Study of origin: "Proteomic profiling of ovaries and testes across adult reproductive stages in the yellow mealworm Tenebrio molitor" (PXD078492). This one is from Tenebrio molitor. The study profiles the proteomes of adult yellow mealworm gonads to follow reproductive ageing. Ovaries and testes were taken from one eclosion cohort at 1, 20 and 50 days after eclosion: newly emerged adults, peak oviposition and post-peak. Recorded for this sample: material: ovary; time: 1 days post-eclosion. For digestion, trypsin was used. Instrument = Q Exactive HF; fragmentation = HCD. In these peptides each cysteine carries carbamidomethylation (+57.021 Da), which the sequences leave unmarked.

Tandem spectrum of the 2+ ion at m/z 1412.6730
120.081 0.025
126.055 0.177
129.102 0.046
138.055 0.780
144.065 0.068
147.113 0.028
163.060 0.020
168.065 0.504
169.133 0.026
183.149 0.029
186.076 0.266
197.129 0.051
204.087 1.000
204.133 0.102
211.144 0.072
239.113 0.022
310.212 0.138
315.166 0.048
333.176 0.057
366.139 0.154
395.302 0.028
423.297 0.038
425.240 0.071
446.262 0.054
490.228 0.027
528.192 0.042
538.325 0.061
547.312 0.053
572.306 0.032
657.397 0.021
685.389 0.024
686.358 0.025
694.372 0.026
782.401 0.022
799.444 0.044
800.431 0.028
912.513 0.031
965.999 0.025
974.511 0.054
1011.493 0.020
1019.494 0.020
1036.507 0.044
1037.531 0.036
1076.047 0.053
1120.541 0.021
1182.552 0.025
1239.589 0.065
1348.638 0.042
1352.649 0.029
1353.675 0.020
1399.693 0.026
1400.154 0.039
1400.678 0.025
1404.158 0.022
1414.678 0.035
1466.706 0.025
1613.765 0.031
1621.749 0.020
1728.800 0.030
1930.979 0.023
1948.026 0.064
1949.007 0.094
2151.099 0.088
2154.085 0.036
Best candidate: LPVIDFNLGGNNFTLEGK, glycosylated (about 876 Da of glycan, composition uncertain) (fairly high, 90%)
Neutral mass: 2823.331 Da
Ions assigned: {"204.087": "ox HexNAc", "138.055": "ox HexNAc fragment", "168.065": "ox HexNAc-2H2O", "186.076": "ox HexNAc-H2O", "366.139": "ox HexHexNAc", "310.212": "b3", "204.133": "y2", "2151.099": "Y1", "211.144": "b2", "425.240": "int. PVID", "144.065": "ox HexNAc fragment", "1948.026": "Y0", "538.325": "b5", "333.176": "y3", "446.262": "y4", "974.511": "Y0++", "1076.047": "Y1++", "547.312": "y5", "197.129": "int. PV", "315.166": "y3-H2O", "129.102": "y1-H2O", "1036.507": "y10", "799.444": "b7", "528.192": "ox Hex2HexNAc", "423.297": "b4", "572.306": "int. PVIDF", "912.513": "b8", "183.149": "a2", "147.113": "y1", "395.302": "a4", "490.228": "int. IDFN", "169.133": "int. PV-CO", "694.372": "y6", "120.081": "imm. F", "685.389": "b6", "782.401": "b7-NH3", "657.397": "a6", "1019.494": "y10-NH3"}